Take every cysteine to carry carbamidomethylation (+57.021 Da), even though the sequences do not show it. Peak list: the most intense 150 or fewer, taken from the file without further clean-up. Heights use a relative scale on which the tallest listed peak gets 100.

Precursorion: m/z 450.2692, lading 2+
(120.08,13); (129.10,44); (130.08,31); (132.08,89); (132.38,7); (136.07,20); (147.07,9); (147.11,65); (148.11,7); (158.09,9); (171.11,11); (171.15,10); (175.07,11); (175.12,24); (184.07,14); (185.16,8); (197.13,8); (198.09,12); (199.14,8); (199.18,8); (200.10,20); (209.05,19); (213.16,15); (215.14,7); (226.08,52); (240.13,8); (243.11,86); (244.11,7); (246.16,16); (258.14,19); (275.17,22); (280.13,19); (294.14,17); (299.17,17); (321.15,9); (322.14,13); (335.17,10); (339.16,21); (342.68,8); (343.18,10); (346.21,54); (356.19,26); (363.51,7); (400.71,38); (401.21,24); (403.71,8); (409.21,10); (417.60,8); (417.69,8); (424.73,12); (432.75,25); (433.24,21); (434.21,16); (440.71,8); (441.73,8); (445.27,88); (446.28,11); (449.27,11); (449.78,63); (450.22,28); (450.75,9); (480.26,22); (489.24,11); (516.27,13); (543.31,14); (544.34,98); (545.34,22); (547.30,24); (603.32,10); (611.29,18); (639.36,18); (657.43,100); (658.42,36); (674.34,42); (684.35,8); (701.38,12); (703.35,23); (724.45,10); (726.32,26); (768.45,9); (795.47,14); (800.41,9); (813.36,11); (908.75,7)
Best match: NQLVVAQK
Assignment confidence: confident
Molecular formula: C39H70N12O12
Precursor error: +0.3 ppm
Explained intensity: 46%
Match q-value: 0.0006
Residues whose order the peaks leave open: N1-Q2
Explained peaks:
| m/z | ion |
|---|---|
| 147.11 | y1 +K |
| 275.17 | y2 +Q |
| 346.21 | y3 +A |
| 445.27 | y4 +V |
| 544.34 | y5 +V |
| 657.43 | y6 +L |
| 243.11 | b2 +NQ |
| 356.19 | b3 +L |
| 129.10 | y1-H2O |
| 130.08 | y1-NH3 |
| 258.14 | y2-NH3 |
| 768.45 | y7-NH3 |
| 226.08 | b2-NH3 |
| 339.16 | b3-NH3 |
| 171.11 | int VA |
| 171.15 | int VV-CO |
| 185.16 | int LV-CO |
| 199.14 | int VV |
| 200.10 | int AQ |
| 213.16 | int LV |
| 299.17 | int VAQ |
| 148.11 | y1 M+1 |
| 244.11 | b2 M+1 |
| 446.28 | y4 M+1 |
| 545.34 | y5 M+1 |

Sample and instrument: The peptides result from digestion with trypsin. The spectra come from Orbitrap Exploris 480, and fragmentation was by HCD.